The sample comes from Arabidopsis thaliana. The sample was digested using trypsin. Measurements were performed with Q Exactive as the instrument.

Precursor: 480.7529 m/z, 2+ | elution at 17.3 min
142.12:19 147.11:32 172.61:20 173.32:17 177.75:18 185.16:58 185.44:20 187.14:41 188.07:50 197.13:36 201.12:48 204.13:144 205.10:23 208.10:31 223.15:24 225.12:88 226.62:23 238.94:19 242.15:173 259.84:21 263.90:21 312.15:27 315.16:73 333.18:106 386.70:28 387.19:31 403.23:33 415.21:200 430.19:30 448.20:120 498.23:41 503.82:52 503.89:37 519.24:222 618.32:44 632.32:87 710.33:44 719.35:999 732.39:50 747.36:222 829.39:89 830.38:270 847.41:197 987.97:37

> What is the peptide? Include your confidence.
IQSLADEGK (confidence 99%)

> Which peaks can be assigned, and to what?
719.35 y7+, 830.38 y8-NH3+, 519.24 y5+, 415.21 y8-H2O++, 847.41 y8+, 242.15 b2+, 204.13 y2+, 448.20 y4+, 333.18 y3+, 829.39 y8-H2O+, 225.12 b2-NH3+, 632.32 y6+, 315.16 y3-H2O+, 201.12 int(SL), 147.11 y1+, 387.19 int(SLAD), 312.15 b3-NH3+